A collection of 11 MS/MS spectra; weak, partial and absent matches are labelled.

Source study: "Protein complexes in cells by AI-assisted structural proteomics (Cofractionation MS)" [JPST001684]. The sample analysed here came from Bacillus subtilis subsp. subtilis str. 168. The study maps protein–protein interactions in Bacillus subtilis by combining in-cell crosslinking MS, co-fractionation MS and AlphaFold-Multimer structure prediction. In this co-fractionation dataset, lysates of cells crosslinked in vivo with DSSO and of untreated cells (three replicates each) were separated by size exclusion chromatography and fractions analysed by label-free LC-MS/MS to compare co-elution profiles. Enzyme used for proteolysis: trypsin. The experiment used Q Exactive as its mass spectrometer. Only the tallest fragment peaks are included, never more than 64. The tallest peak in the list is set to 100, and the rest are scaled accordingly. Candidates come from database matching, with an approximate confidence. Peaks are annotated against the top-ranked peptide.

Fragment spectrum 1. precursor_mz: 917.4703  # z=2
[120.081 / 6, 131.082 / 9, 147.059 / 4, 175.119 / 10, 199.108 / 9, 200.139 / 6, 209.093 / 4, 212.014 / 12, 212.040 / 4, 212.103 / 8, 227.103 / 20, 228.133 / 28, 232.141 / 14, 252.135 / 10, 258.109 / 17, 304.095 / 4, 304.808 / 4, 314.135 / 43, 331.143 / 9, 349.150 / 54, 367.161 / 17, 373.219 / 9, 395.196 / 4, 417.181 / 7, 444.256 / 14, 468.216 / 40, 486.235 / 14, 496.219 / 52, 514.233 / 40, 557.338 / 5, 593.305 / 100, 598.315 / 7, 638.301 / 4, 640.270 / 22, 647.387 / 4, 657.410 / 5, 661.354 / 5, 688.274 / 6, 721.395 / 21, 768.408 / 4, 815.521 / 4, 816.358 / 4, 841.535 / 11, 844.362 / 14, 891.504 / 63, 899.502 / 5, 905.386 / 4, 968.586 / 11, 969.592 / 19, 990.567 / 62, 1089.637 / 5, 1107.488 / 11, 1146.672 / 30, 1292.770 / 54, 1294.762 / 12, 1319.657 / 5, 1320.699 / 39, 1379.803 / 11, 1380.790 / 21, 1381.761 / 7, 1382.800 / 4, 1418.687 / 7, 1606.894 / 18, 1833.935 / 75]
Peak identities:
175.119  y1
232.141  y2
593.305  y5
721.395  y6
891.504  y8
990.567  y9
1089.637  y10
1146.672  y11
1320.699  y12
209.093  b2
367.161  b4
514.233  b5
688.274  b6
844.362  b8
349.150  b4-H2O
496.219  b5-H2O
252.135  a3
486.235  a5
1833.935  p
199.108  int(PT)
331.143  int(C[+71.0371]GV)
120.081  imm(F)
Proposed sequence: [-17.0265]-QPASFC[+71.0371]GVVGLKPTYGR
Posterior probability: 0.90

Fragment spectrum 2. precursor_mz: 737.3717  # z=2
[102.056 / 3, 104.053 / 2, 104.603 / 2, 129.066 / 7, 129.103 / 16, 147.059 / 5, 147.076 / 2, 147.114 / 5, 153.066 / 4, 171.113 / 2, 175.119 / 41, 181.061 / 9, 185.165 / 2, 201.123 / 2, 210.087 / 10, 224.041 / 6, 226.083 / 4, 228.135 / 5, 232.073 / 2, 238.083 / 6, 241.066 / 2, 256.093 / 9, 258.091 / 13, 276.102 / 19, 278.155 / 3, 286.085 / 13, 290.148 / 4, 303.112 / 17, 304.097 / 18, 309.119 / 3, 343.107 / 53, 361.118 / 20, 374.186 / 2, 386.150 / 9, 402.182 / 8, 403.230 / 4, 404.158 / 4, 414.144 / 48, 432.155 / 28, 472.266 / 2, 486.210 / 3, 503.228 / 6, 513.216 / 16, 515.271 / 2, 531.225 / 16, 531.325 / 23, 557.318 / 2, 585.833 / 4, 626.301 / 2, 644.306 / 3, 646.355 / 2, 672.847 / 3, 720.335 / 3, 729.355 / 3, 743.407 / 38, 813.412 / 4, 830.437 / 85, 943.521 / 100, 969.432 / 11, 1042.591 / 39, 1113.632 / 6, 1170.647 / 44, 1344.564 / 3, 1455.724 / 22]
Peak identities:
175.119  y1
290.148  y2
403.230  y3
531.325  y4
646.355  y5
743.407  y6
830.437  y7
943.521  y8
472.266  y8++
1042.591  y9
1113.632  y10
557.318  y10++
1170.647  y11
585.833  y11++
672.847  y12++
304.097  b2
361.118  b3
432.155  b4
531.225  b5
644.306  b6
813.412  y7-NH3
286.085  b2-H2O
343.107  b3-H2O
414.144  b4-H2O
513.216  b5-H2O
626.301  b6-H2O
102.056  a1
276.102  a2
404.158  a4
503.228  a5
129.066  int(GA)
171.113  int(AV)
201.123  int(IS)
228.135  int(GAV)
232.073  int(C[+71.0371]G)
303.112  int(C[+71.0371]GA)
402.182  int(C[+71.0371]GAV)
Proposed sequence: EC[+71.0371]GAVISPDKIDR
Posterior probability: 0.90

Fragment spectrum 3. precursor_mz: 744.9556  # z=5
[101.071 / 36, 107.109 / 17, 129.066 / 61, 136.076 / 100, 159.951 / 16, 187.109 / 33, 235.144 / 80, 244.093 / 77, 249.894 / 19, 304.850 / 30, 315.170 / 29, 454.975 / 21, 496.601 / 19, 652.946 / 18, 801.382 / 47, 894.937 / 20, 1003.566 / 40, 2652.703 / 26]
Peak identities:
801.382  y7
129.066  b2
244.093  b3
101.071  a2
136.076  imm(Y)
Proposed sequence: GADVYVTGDLYFHVAHDAMM(+15.99)LGLNVVDPGHYAEK
Posterior probability: 0.35
Other possibilities: GADVYVTGDLYFHVAHDAM(+15.99)MLGLNVVDPGHYAEK (0.25); anything else (0.40)
The peaks do not settle the modification site.

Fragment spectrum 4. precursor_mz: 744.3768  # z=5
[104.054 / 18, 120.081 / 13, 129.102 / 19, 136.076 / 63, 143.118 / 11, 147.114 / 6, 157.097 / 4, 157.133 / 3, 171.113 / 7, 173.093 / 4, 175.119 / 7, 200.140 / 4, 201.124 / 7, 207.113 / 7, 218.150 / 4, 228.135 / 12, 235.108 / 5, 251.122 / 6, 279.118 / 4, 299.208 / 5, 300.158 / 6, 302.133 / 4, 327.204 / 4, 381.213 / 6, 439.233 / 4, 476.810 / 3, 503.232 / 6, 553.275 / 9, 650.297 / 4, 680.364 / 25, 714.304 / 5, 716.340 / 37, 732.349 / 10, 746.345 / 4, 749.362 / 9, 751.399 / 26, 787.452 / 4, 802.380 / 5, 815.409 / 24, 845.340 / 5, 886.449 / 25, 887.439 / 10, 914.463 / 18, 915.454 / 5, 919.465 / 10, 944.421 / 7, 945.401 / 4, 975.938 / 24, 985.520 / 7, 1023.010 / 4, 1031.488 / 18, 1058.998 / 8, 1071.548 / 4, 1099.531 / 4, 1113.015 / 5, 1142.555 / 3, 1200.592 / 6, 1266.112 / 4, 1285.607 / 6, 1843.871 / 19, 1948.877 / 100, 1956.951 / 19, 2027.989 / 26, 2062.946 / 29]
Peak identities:
175.119  y1
439.233  y3
553.275  y4
716.340  y5
815.409  y6
886.449  y7
985.520  y8
1099.531  y9
1285.607  y11
1843.871  y16
1956.951  y17
2027.989  y18
279.118  b2
650.297  b6
749.362  b7
919.465  b9
732.349  b7-NH3
1071.548  b11-H2O
251.122  a2
129.102  int(GV-CO)
143.118  int(IG-CO)
157.097  int(GV)
171.113  int(IG)
200.140  int(NI-CO)
201.124  int(SI)
228.135  int(NI)
327.204  int(GVIG)
104.054  imm(M)
120.081  imm(F)
136.076  imm(Y)
Proposed sequence: MFNSIGVIGLGVMGSNIALNMANKGENVAVYNYTR
Posterior probability: 0.90
Theoretical neutral mass: 3716.8477 Da; Precursor error: -0.0 ppm

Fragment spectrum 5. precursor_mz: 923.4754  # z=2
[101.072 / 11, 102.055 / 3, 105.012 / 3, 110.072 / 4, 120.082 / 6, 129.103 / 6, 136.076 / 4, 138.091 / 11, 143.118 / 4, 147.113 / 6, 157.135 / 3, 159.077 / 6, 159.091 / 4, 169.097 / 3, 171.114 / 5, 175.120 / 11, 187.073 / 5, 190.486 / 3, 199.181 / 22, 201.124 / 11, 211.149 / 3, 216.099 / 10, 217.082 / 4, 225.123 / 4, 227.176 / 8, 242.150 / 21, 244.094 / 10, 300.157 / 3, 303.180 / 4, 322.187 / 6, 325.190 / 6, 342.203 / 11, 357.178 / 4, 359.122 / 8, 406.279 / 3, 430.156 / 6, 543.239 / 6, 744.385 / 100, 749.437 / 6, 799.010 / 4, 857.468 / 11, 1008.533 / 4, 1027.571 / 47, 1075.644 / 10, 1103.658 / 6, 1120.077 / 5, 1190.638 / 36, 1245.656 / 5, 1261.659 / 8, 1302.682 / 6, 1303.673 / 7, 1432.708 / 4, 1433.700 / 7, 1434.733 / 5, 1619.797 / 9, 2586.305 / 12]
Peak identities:
175.120  y1
303.180  y3
744.385  y7
857.468  y8
1027.571  y10
1190.638  y11
1261.659  y12
1619.797  y16
227.176  b2
342.203  b3
199.181  a2
143.118  int(GL-CO)
159.077  int(DA-CO)
171.114  int(GL)
187.073  int(DA)
242.150  int(LGA)
244.094  int(DAG)
300.157  int(IDA)
357.178  int(IDAG)
359.122  int(DAGD)
136.076  imm(Y)
Proposed sequence: IIDAGDAYGLIPC[+71.0371]GLGAR
Posterior probability: 0.90

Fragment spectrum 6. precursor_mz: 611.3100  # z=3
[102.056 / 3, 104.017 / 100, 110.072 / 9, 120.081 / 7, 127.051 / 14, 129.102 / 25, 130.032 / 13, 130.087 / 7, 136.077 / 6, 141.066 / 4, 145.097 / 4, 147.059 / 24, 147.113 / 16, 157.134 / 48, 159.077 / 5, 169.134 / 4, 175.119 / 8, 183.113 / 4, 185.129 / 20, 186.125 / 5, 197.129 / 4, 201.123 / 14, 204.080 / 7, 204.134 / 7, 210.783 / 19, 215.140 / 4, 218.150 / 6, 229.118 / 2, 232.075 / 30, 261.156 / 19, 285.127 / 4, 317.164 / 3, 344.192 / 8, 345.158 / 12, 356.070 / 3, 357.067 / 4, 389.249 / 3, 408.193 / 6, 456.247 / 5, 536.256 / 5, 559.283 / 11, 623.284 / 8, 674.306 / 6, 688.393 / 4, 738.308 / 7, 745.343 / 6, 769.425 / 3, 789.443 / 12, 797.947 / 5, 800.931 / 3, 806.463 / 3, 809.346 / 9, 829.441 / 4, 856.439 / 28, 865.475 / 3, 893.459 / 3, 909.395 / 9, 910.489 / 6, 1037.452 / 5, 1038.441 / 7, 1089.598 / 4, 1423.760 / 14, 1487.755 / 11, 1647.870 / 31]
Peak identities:
147.113  y1
204.134  y2
261.156  y3
408.193  y4
536.256  y6
623.284  y7
738.308  y8
809.346  y9
1487.755  y15
800.931  y16++
829.441  y17++
232.075  b2
345.158  b3
910.489  b8
129.102  y1-H2O
130.087  y1-NH3
186.125  y2-H2O
344.192  y4-CH4SO
559.283  y7-CH4SO
674.306  y8-CH4SO
745.343  y9-CH4SO
1423.760  y15-CH4SO
893.459  b8-NH3
147.059  a1
204.080  a2
317.164  a3
Proposed sequence: C[+71.0371]GINVRPVIADSGAM[+15.9949]GGK
Posterior probability: 0.90

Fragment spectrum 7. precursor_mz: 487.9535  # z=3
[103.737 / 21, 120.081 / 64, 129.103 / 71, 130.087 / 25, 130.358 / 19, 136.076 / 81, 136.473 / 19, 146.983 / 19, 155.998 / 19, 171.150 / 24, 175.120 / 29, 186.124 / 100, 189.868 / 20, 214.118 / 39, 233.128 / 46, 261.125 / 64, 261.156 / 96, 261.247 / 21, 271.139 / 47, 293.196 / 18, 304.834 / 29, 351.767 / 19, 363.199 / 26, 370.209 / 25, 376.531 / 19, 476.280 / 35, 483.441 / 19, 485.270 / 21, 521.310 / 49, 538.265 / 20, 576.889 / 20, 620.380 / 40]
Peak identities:
261.156  y2
521.310  y4
620.380  y5
214.118  b2
271.139  b3
370.209  b4
129.103  y1-H2O
130.087  y1-NH3
186.124  a2
233.128  int(PY-CO)
261.125  int(PY)
120.081  imm(F)
136.076  imm(Y)
Proposed sequence: NVGVPYIVVFLNK
Posterior probability: 0.99
Theoretical neutral mass: 1460.8391 Da; Precursor error: -0.3 ppm

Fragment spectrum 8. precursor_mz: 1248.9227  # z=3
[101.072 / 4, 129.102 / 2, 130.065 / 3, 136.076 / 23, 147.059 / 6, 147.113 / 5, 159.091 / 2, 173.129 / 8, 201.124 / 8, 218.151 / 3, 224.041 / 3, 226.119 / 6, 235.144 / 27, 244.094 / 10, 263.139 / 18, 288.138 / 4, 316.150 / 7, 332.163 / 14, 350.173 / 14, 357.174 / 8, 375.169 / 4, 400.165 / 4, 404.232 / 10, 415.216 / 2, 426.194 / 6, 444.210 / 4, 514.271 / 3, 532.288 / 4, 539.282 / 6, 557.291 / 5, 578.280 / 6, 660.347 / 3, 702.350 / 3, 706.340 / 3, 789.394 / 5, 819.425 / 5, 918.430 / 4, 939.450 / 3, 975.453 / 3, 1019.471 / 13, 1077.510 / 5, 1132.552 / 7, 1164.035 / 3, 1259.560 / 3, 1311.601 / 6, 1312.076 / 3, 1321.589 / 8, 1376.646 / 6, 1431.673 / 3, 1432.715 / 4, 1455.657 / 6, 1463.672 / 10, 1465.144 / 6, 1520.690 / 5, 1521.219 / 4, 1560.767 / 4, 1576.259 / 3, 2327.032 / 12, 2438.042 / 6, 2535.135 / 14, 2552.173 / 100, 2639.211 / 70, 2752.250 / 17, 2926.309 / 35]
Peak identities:
147.113  y1
218.151  y2
404.232  y3
532.288  y4
660.347  y5
789.394  y6
918.430  y7
1019.471  y8
1132.552  y9
1560.767  y13
939.450  y16++
2327.032  y20
1164.035  y20++
2552.173  y22
2639.211  y23
1376.646  y24++
2926.309  y25
1463.672  y25++
263.139  b2
350.173  b3
578.280  b5
706.340  b6
819.425  b7
129.102  y1-H2O
201.124  y2-NH3
2535.135  y22-NH3
1311.601  y23-NH3++
332.163  b3-H2O
975.453  b8-H2O
235.144  a2
226.119  int(PQ)
244.094  int(DQ)
288.138  int(LC[+71.0371])
316.150  int(SLD)
357.174  int(LDQ)
375.169  int(C[+71.0371]LS)
400.165  int(PQC[+71.0371])
415.216  int(VSLD)
444.210  int(SLDQ)
101.072  imm(Q)
136.076  imm(Y)
159.091  imm(W)
Proposed sequence: YVSLDQLC[+71.0371]LSPQC[+71.0371]GFASTEEGNKLTEEQQWAK
Posterior probability: 0.90

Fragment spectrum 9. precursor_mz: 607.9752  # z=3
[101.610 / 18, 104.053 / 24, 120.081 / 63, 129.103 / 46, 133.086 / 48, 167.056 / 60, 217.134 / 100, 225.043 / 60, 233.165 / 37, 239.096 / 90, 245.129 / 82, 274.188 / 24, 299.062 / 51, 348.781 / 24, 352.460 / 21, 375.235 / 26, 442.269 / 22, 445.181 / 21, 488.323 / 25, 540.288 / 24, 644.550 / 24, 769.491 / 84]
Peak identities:
375.235  y3
488.323  y4
769.491  y7
245.129  y2-NH3
445.181  b4-H2O
104.053  imm(M)
Proposed sequence: M[+15.9949]DSLC[+71.0371]TDVTPAIILSR
Posterior probability: 0.60
Other possibilities: anything else (0.40)

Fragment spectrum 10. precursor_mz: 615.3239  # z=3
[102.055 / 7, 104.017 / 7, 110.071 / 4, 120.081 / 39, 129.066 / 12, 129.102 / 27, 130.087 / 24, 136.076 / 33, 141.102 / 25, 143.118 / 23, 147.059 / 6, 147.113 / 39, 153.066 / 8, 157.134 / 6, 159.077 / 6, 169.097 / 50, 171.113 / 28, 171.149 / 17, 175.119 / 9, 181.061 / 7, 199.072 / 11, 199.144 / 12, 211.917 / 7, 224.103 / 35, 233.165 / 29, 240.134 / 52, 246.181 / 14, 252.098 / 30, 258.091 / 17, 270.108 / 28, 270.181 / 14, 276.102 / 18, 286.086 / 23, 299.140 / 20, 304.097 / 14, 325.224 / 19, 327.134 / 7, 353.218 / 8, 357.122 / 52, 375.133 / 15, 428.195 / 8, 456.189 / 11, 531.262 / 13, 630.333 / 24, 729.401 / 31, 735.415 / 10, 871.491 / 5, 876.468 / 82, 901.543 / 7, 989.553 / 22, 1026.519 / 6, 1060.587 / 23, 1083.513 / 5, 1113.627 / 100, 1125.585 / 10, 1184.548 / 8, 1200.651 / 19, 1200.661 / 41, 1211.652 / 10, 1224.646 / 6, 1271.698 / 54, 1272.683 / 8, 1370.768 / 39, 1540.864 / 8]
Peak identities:
147.113  y1
246.181  y2
901.543  y8
1113.627  y10
1200.661  y11
1271.698  y12
1370.768  y13
735.415  y14++
1540.864  y15
304.097  b2
375.133  b3
129.102  y1-H2O
130.087  y1-NH3
286.086  b2-H2O
357.122  b3-H2O
456.189  b4-H2O
102.055  a1
276.102  a2
270.181  int(AVV)
Proposed sequence: EC[+71.0371]AVVASPDEIRGSIVK
Posterior probability: 0.90

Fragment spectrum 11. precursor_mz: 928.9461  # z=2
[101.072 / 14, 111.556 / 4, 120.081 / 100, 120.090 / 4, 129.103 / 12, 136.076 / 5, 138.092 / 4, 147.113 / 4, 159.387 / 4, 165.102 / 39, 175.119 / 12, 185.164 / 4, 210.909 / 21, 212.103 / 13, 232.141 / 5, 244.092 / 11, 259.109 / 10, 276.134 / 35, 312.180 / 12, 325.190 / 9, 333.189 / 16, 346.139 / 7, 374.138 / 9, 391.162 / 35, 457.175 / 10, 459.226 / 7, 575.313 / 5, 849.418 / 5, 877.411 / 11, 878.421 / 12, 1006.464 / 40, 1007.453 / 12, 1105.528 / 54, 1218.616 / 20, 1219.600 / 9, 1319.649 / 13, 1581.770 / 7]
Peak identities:
175.119  y1
232.141  y2
333.189  y3
575.313  y5
877.411  y7
1006.464  y8
1105.528  y9
1218.616  y10
1319.649  y11
1581.770  y13
276.134  b2
391.162  b3
259.109  b2-NH3
374.138  b3-NH3
244.092  int(QD)
101.072  imm(Q)
120.081  imm(F)
878.421  y7 isotope
Proposed sequence: FQDFTLVEC[+71.0371]QLETGR
Posterior probability: 0.90